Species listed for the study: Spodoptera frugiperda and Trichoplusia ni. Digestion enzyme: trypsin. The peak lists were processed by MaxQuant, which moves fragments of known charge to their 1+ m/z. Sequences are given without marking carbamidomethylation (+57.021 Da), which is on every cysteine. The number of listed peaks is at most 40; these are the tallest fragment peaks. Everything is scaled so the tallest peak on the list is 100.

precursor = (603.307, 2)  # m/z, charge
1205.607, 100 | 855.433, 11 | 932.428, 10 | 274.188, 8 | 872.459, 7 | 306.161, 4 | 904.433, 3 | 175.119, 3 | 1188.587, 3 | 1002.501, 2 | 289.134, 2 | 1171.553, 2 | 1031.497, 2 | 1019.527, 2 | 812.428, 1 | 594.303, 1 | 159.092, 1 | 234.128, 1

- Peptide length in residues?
  Number of residues: 9.

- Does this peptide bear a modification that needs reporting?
  No, none.

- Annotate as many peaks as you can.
  y1 +R (175.119), y2 +V (274.188), y7 (872.459), y8 +F (1019.527), b7 (932.428), b8 +V (1031.497), y7-NH3 (855.433), y8-NH3 (1002.501), a2 (306.161), a7 (904.433), precursor-H2O²⁺ (594.303), precursor (1205.607), Imm-W (159.092)

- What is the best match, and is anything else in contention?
  * WFPSREEVR (prob. 99%)

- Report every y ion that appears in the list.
  y1, y2, y7 and y8.